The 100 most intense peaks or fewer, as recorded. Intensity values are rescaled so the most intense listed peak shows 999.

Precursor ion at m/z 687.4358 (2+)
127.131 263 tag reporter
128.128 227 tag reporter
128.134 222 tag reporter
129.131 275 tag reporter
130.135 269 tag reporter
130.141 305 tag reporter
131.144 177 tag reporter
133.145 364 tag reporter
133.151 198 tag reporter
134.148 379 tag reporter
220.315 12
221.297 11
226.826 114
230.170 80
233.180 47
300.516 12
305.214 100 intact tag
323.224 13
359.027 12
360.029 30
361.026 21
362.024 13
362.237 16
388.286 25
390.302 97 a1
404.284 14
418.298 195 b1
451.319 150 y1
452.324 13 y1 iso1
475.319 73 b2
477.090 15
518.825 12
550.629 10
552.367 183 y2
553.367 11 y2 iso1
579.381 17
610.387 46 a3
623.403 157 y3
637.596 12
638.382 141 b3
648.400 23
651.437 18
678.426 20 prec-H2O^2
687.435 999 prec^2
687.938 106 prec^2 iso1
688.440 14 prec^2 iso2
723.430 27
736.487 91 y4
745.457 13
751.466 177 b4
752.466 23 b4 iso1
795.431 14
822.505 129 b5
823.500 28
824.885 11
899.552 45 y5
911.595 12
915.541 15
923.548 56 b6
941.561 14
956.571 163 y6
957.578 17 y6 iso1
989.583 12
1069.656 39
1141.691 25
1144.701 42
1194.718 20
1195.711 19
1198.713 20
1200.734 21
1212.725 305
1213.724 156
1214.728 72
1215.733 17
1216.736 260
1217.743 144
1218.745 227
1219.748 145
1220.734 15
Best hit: [+304.2071]-IGYLATK[+304.2071] (99%)
Modified residues: a TMTpro tag on the N-terminus and a TMTpro tag on K7 | Theoretical neutral mass: 1372.8575 Da | Mass error: -0.4 ppm | Cleavages seen: 6 of 6 | Source protein: Uncharacterized protein (Bd3879, Q6MGP5) | Position in protein: 279-285 | Species: Bdellovibrio bacteriovorus | Measured neutral mass: 1372.857 Da | Order taken from the database: none

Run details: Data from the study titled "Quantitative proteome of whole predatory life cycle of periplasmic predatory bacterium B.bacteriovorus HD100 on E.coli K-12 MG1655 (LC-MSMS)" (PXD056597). The sample material stems from Bdellovibrio bacteriovorus HD100. Experimental condition: strain: HD100 and K-12 MG1655; material: cell pellet; genotype: wild type; medium: Ca/HEPES buffer. The peptides result from digestion with trypsin. Measured on Orbitrap Fusion Lumos.